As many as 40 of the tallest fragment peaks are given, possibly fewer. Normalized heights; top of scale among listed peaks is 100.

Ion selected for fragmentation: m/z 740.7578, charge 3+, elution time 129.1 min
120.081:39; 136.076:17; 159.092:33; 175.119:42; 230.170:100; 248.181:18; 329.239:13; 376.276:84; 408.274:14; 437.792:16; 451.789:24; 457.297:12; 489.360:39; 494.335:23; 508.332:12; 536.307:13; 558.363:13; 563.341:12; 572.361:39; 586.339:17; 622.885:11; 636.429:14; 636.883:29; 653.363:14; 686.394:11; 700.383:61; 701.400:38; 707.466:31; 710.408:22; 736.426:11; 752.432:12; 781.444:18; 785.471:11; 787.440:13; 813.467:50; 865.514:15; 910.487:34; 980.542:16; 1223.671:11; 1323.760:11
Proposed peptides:
  (tmt)-VQENLLASGVDLVTYITR (prob. 0.99)
Modified residues: a TMT 6/10/11-plex tag on the N-terminus; Error: +6.8 ppm; Share of listed intensity explained: 39%; Source protein: V-type proton ATPase subunit C 1 (Atp6v1c1, Q9Z1G3); Residues: 87-104; Stretches of unproven order: L6-A7, S8-V10, T14-T17
Identified fragments: y1 at 175.119 | y5 at 653.363 | y6 at 752.432 | y7 at 865.514 | y8 at 980.542 | y11 at 1223.671 | b1 at 329.239 | b2 at 457.297 | b3 at 586.339 | b4 at 700.383 | b5 at 813.467 | a5 at 785.471 | imm(Y) at 136.076 | whole tag at 230.170

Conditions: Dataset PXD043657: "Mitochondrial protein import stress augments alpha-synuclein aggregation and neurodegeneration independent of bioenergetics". Organism(s): Mus musculus. Conditions of this sample: material: spinal cord, Triton X-100 insoluble fraction; extract: 0.5% Triton X-100 insoluble fraction. Proteolysis was carried out with trypsin. Spectra from Orbitrap Fusion Lumos.